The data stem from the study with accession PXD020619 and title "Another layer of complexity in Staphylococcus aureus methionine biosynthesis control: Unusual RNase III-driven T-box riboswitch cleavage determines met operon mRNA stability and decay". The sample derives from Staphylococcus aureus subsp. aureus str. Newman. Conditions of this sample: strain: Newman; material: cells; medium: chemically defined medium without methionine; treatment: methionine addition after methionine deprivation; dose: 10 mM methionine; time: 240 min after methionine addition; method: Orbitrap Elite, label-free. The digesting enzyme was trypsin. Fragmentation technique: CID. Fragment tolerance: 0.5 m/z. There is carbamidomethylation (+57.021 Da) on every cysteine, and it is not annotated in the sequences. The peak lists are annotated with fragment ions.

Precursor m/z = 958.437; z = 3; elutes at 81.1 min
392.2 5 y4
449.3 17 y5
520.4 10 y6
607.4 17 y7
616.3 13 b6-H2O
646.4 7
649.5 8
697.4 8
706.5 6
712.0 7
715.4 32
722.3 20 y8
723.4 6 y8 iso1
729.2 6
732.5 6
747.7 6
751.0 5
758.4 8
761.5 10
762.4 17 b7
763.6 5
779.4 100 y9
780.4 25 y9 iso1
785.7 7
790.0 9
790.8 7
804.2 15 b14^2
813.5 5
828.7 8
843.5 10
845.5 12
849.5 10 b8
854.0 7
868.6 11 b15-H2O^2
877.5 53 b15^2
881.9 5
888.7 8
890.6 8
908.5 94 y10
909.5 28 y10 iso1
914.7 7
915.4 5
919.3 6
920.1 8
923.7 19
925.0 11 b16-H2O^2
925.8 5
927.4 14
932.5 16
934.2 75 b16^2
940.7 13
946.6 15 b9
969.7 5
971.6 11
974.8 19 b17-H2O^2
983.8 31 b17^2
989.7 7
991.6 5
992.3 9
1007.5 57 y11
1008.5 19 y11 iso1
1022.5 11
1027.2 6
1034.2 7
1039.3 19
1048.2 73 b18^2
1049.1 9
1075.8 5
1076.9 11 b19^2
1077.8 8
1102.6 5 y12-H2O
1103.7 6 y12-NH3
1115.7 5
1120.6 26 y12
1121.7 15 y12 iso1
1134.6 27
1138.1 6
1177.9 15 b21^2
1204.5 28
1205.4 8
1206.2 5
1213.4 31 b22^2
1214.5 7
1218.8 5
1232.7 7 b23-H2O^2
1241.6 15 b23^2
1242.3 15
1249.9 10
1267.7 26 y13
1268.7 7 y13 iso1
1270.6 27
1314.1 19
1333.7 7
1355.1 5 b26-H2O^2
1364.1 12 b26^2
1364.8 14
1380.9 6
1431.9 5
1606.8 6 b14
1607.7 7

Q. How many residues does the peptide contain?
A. The peptide is 27 residues long.

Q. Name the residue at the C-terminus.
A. Residue: lysine (K).

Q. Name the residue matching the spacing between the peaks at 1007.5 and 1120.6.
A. A difference of 113.1 is observed; it matches leucine or isoleucine (L/I), residue mass 113.1.

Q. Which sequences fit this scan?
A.
1. LADCSSKSPEECEIFLVEGDSAGGSTK [99%]

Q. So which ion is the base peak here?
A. m/z: 779.4 | Ion: y9 | Description: the last 9 residues (GDSAGGSTK), charge 1+

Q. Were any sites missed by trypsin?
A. The missed-cleavage count is 1, with no cut after K7.

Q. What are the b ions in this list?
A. b7, b8, b9, b14, b15, b16, b17, b18, b19, b21, b22, b23 and b26.